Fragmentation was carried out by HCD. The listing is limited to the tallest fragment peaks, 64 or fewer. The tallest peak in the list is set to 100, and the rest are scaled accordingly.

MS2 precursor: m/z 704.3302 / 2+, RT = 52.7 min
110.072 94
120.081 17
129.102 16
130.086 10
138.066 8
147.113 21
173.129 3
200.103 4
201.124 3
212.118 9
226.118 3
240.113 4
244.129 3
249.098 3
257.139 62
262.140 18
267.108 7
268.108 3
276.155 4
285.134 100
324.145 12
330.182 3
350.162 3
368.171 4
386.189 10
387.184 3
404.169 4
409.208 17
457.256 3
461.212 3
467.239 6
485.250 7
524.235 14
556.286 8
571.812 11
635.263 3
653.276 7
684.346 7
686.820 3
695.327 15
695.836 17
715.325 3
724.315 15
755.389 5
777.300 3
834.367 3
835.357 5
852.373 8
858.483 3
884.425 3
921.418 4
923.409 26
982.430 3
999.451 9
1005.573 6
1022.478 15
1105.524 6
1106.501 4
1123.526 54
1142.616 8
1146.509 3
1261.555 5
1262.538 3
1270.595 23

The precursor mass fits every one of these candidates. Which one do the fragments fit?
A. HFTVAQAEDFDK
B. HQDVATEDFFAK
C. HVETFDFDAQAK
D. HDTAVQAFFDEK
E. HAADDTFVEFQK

Option: A; peptide: HFTVAQAEDFDK. Compare the matched b and y ions: 19 for A, 3 for B, 3 for C, 5 for D and 3 for E.

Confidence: secure, 99%
Matched peaks: 147.113 y1, 262.140 y2, 409.208 y3, 524.235 y4, 653.276 y5, 724.315 y6, 852.373 y7, 923.409 y8, 1022.478 y9, 1123.526 y10, 1270.595 y11, 285.134 b2, 485.250 b4, 556.286 b5, 684.346 b6, 755.389 b7, 884.425 b8, 999.451 b9, 1261.555 b11, 129.102 y1-H2O, 130.086 y1-NH3, 244.129 y2-H2O, 635.263 y5-H2O, 834.367 y7-H2O, 1105.524 y10-H2O, 1106.501 y10-NH3, 368.171 b3-H2O, 467.239 b4-H2O, 982.430 b9-NH3, 257.139 a2, 457.256 a4, 695.327 prec-H2O^2, 173.129 internal-TV-CO, 200.103 internal-AQ, 201.124 internal-TV, 110.072 immonium H, 120.081 immonium F